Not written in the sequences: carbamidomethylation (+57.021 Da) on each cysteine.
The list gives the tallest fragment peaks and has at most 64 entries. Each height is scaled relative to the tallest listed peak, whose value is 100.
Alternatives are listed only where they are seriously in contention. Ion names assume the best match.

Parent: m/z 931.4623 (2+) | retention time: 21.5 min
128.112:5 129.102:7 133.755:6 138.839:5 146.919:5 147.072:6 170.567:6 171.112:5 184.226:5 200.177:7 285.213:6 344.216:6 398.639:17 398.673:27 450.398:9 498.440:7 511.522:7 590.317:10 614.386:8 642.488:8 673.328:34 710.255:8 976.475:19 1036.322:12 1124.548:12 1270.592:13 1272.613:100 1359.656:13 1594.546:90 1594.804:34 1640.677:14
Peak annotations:
590.317: b6
673.328: y6
976.475: y9
1272.613: y12
1359.656: y13
Call: KSISSSPAQTTTPSGEQR - 60%; or something unlisted - 40%
Precursor neutral mass: 1860.910 Da

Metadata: The biological material was derived from Schistosoma mansoni. Experimental condition: material: esophageal fragment of adult worm; time: adult, 45 days after mouse infection. Peptides were produced with trypsin as the protease. Note that the instrument was Q Exactive HF.